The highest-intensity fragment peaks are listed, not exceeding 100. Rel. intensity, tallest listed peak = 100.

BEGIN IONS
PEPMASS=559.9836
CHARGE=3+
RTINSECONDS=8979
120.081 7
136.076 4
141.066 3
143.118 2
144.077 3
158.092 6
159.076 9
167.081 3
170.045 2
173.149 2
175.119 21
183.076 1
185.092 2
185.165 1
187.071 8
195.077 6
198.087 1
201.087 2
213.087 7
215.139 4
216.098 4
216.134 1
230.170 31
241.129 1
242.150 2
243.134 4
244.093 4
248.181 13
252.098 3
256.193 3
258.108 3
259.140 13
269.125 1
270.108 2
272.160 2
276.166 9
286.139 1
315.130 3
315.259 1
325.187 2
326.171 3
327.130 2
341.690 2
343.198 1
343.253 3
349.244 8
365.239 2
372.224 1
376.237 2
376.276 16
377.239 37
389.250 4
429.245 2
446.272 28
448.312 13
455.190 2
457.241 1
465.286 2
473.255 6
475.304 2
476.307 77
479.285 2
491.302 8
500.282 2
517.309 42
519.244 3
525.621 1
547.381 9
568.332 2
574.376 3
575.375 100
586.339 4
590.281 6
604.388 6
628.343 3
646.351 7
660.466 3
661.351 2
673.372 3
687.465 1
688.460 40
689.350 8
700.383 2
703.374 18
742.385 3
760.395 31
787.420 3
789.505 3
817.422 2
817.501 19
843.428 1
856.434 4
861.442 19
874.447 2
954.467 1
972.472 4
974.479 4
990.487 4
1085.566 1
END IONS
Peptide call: (tmt)-FVVLETGGEAGITR, probability 0.99
Calculated monoisotopic mass: 1676.9300 Da
Explained intensity: 78%
Cleavages seen: 13 of 13
Observed mass: 1676.929 Da
Residues whose order the peaks leave open: none
Peak labels:
ion	m/z
b3	575.375
b2	476.307
y5	517.309
b4	688.460
b1	377.239
y8	760.395
whole tag	230.170
y4	446.272
y1	175.119
b5	817.501
y9	861.442
y7	703.374
a2	448.312
y2-17	259.140
a3	547.381
internal TG	159.076
y2	276.166
internal GE	187.071
a1	349.244
y6	646.351
immonium F	120.081
y1-17	158.092
internal GGE	244.093
y10	990.487
y10-18	972.472
internal IT	215.139
y3	389.250
internal TGG	216.098
internal LE	243.134
internal GEA	258.108
internal TG-18	141.066
internal GGEA	315.130
y8-18	742.385
a4	660.466
y6-18	628.343
a5	789.505
internal GIT	272.160
y4-17	429.245
internal AGI	242.150
internal EA	201.087
y5-17	500.282
internal TGG-18	198.087
y9-18	843.428
internal EA-18	183.076
y3-17	372.224
y11-18	1085.566
internal AGIT	343.198
Looks chimeric with: (tmt)-C(cam)EAVVADVLDK(tmt), charge 3, m/z 559.65; its peaks: y1 376.276, y2 491.302, b2 519.244, b3 590.281, y3 604.388, b4 689.350, b7 974.479

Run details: The analysed material came from Homo sapiens. Recorded for this sample: material: lung tissue; clinical group: never-smoker lung adenocarcinoma without EGFR or ALK alteration; extract: tryptic peptides, high-pH reversed-phase fraction, global proteome; fraction: 6. The digesting enzyme was trypsin. Acquired on Q Exactive with HCD.